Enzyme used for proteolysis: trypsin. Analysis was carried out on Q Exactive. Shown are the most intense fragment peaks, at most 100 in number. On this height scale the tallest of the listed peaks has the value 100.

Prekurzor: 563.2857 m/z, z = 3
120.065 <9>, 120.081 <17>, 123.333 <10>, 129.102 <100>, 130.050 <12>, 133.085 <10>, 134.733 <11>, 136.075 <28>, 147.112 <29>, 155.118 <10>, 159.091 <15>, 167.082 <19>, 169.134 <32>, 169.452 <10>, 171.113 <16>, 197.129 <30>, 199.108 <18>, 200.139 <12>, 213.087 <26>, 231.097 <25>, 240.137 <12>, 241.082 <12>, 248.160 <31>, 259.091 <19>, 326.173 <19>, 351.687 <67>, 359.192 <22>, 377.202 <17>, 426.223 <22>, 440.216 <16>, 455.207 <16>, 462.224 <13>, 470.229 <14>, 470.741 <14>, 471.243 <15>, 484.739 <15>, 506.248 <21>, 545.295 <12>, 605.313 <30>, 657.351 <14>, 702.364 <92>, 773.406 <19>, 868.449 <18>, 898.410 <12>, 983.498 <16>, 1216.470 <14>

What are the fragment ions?
147.11 = y1; 248.16 = y2; 377.20 = y3; 506.25 = y4; 605.31 = y5; 702.36 = y6; 351.69 = y6^2+; 773.41 = y7; 259.09 = b2; 129.10 = y1-18; 359.19 = y3-18; 241.08 = b2-18; 440.22 = b4-18; 898.41 = b8-17; 484.74 = b9-18^2+; 231.10 = a2; 169.13 = internal PV-28; 197.13 = internal PV; 200.14 = internal AK; 326.17 = internal PVE

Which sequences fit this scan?
EEAKKEEAAPVEETK 0.99

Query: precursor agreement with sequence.
theoretical_mz=563.2843; error=+2.4 ppm.